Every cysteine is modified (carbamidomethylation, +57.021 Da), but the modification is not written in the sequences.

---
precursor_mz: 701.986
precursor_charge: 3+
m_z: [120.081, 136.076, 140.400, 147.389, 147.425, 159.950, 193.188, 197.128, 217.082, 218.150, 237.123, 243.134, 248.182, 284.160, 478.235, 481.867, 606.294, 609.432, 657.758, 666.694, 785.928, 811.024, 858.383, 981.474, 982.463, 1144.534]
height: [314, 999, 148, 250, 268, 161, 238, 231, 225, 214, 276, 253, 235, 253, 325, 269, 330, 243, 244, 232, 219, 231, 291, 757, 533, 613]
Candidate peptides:
* EDALDDSITYDFIQEMAK: 90%
Backbone bonds with an ion: 5 of 17 | Measured neutral mass: 2102.936 Da | Order taken from the database: E1-T9, D11-I13, E15-M16, A17-K18
Ions assigned: 120.081 imm(F) | 136.076 imm(Y) | 217.082 a2 | 218.150 y2 | 478.235 y4 | 606.294 y5 | 981.474 y8 | 1144.534 y9

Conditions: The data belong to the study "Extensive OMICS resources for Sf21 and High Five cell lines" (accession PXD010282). The study's record names Spodoptera frugiperda and Trichoplusia ni. Experimental condition: strain: High Five; material: cells; extract: tryptic peptides, high pH reversed-phase prefractionated; method: MaxQuant Andromeda peak list, HCD FTMS. Peptides were generated by digestion with trypsin. Fragments with a clear isotope pattern were recalculated as singly charged ions.